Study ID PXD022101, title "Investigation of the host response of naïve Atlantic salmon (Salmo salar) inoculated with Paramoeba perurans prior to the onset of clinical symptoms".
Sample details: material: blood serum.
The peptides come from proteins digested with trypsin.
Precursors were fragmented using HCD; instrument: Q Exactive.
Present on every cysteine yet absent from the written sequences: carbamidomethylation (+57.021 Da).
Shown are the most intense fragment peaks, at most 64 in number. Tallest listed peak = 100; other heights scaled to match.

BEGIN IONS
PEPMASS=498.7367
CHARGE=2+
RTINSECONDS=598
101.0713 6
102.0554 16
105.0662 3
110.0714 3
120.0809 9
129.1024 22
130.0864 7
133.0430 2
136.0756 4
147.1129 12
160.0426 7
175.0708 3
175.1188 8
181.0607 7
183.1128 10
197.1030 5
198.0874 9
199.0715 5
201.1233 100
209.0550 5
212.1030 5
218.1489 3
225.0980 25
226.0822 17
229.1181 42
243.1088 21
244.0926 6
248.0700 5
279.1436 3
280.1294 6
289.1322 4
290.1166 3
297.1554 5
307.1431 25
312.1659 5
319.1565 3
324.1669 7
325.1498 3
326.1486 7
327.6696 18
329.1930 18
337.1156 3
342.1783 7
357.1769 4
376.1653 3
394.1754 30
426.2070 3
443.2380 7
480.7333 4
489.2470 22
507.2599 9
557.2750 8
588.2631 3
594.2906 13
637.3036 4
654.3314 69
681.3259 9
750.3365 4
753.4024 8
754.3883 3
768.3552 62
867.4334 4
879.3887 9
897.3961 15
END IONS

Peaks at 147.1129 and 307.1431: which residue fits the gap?
The difference is 160.0302, which corresponds to cysteine (C) with carbamidomethylation, residue mass 160.0306.

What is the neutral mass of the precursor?
Taking the proton mass 1.00728 off the m/z and then multiplying by 2 gives 995.459 Da.

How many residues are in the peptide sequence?
The peptide is 9 residues long.

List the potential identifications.
VESSSLSCK - high, 99%

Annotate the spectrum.
201.1233 a2
768.3552 y7
229.1181 b2
394.1754 y3
307.1431 y2
489.2470 y4-H2O
129.1024 y1-H2O
102.0554 immonium E
897.3961 y8
594.2906 y5
147.1129 y1
681.3259 y6
507.2599 y4
879.3887 y8-H2O
130.0864 y1-NH3
248.0700 internal SC
289.1322 y5-NH3^2+
376.1653 y3-H2O
175.0708 internal SS
290.1166 y2-NH3
133.0430 immonium C(cam)
Likely interfering peptide: QNVPNNPGR (2+), giving y1 175.1188, b2 243.1088, y3 329.1930, b3 342.1783, y4 443.2380, y5 557.2750, y6 654.3314, y7 753.4024